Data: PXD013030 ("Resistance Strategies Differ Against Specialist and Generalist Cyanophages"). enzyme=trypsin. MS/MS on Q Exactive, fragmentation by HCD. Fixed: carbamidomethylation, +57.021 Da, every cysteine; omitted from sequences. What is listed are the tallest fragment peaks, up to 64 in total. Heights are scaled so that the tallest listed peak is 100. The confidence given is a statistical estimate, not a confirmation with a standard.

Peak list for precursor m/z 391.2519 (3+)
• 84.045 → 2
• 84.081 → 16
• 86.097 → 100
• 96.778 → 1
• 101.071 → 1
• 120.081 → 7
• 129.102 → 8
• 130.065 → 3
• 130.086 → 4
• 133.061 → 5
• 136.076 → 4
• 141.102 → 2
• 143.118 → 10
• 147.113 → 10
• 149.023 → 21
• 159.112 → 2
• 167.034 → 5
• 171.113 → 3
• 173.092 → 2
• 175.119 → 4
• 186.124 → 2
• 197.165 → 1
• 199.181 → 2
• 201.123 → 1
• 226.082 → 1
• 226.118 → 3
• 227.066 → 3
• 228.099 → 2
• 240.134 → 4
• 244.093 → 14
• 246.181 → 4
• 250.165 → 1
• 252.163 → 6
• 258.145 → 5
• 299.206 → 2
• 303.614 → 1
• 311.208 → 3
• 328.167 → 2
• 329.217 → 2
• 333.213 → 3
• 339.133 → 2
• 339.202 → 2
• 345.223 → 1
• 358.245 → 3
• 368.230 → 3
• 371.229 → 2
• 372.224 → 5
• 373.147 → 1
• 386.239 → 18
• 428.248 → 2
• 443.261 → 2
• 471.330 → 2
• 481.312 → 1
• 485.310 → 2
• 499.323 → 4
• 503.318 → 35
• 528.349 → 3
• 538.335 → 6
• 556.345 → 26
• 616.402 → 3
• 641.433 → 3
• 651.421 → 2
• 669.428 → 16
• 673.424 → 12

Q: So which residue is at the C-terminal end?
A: K, lysine.

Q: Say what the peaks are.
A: y1 at 147.113, y2 at 246.181, y3 at 333.213, y5 at 503.318, y5 2+ at 252.163, y6 at 616.402, y7 at 673.424, b2 at 186.124, b4 at 386.239, b5 at 499.323, b5 2+ at 250.165, b6 at 556.345, b7 at 669.428, y1-H2O at 129.102, y1-NH3 at 130.086, y4-H2O at 372.224, y5-H2O at 485.310, b4-H2O at 368.230, b5-H2O at 481.312, b6-H2O at 538.335, b7-H2O at 651.421, a4 at 358.245, a5 at 471.330, a6 at 528.349, a7 at 641.433, internal LG-CO at 143.118, internal LG at 171.113, internal SL at 201.123, internal GSL-H2O at 240.134, internal GSL at 258.145, internal GSLL at 371.229, immonium K-NH3 at 84.081, immonium L/I at 86.097

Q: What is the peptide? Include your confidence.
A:
  KGSLLGIIGSVK	0.99

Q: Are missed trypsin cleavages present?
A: 1 in total, after K1.